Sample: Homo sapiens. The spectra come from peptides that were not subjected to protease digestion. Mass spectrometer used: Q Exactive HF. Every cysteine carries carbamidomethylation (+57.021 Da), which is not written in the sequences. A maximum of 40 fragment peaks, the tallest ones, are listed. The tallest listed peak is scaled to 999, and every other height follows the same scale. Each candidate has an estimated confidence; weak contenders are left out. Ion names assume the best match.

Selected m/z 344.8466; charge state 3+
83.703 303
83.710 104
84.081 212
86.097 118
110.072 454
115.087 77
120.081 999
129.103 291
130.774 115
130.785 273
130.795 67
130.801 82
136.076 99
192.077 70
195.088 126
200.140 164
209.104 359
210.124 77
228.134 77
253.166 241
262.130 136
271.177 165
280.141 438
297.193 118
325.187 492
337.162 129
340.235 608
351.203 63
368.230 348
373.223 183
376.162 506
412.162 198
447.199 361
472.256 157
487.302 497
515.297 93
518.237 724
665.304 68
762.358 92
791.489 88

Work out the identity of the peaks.
376.162,y3 +HGY
447.199,y4 +A
518.237,y5 +A
665.304,y6 +F
762.358,y7 +P
200.140,b2 +AK
271.177,b3 +A
368.230,b4 +P
515.297,b5 +F
253.166,b3-H2O
351.203,b4-NH3
340.235,a4
487.302,a5
195.088,HG internal
209.104,AH internal
280.141,AAH internal
297.193,KAP internal
337.162,AAHG internal
84.081,imm. K-NH3
110.072,imm. H
120.081,imm. F
136.076,imm. Y

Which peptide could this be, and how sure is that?
#1 AKAPFAAHGY | almost certain

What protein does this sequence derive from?
Proteasome subunit beta type-2 (PSMB2, P49721), residues 125 to 134.